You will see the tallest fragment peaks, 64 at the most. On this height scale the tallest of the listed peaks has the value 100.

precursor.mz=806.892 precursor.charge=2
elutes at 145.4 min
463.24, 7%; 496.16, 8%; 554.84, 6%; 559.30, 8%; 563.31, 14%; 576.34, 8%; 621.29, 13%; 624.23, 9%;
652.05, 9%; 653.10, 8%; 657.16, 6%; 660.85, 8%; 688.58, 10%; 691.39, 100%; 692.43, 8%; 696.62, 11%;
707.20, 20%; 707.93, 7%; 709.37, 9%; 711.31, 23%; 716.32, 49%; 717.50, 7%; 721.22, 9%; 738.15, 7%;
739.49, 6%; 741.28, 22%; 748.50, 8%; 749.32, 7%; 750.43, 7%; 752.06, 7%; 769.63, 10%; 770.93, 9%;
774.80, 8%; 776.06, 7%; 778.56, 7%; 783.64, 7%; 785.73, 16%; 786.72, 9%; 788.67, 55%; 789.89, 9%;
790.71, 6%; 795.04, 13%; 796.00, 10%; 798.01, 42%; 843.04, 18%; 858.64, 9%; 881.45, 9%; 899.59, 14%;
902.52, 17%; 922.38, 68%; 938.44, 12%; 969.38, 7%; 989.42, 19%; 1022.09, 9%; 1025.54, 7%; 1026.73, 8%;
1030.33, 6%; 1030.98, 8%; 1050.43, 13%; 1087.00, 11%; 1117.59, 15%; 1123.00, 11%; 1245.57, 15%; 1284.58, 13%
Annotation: y4 at 496.16, y6 at 624.23, y7 at 711.31, y9 at 922.38, y10 at 1050.43, y12 at 1284.58, b3 at 563.31, b4 at 691.39, b6 at 902.52, b7 at 989.42, b9 at 1117.59, b10 at 1245.57, precursor-H2O++ at 798.01, b4 13C at 692.43
Potential peptides:
1) [TMT6plex]-VSFQPNSGAQGEY 99%
Elemental formula: C68[13C]4H106N17[15N]O24
Intensity explained: 40%
Bond coverage: 7 of 12
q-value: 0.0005
Precursor neutral mass: 1611.769 Da
Cleavage: one end was not made by the enzyme

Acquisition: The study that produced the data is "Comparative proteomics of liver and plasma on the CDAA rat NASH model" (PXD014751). The material is from Rattus norvegicus. Experimental condition: strain: Han Wistar (RjHan:WI); time: 12 weeks on diet; diet: CDAA and CSAA animals mixed in one TMT plex. Protein digestion was performed with trypsin. The mass spectrometer used was Orbitrap Fusion Lumos, with CID as the fragmentation method. Fragment tolerance: 0.5 m/z.